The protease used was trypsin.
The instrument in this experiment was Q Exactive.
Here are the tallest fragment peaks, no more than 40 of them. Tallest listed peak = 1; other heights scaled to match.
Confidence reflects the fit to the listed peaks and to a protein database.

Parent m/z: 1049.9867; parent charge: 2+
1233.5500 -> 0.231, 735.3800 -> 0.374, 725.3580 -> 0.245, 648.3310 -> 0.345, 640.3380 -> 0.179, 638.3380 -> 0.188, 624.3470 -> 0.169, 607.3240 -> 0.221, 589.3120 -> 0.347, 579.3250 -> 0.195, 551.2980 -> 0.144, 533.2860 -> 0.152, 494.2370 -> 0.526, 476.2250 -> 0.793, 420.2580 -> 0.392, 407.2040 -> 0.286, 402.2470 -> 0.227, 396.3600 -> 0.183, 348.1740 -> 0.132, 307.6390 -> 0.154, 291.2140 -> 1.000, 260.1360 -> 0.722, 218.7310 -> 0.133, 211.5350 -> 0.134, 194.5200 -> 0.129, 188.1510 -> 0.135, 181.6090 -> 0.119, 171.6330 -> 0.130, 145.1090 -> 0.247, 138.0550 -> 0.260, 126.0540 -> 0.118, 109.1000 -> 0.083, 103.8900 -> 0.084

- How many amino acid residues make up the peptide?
  16 residues long.

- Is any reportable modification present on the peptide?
  Yes (an iTRAQ 4-plex tag on the N-terminus and an iTRAQ 4-plex tag on K16).

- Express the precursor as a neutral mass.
  Neutral mass = 2 × (m/z − 1.00728) = 2097.959 Da.

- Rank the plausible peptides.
  [iTRAQ4plex]-DFSLQMGSYSNSSMEK[iTRAQ4plex]
Est. probability: 99%
Also possible: n/a

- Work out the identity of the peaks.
  cleaved tag at 145.1090, b1 at 260.1360, y1 at 291.2140, y2-H2O at 402.2470, b2 at 407.2040, y2 at 420.2580, b3-H2O at 476.2250, b3 at 494.2370, y3-H2O at 533.2860, y3 at 551.2980, a4 at 579.3250, b4-H2O at 589.3120, b4 at 607.3240, y4 at 638.3380, y5 at 725.3580, b5 at 735.3800, y10 at 1233.5500

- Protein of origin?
  Maestro heat-like repeat-containing protein family member 2B (Mroh2b, Q7M6Y6), residues 593 to 608.

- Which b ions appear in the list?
  b1, b2, b3, b4 and b5.

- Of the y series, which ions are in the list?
  y1, y2, y3, y4, y5 and y10.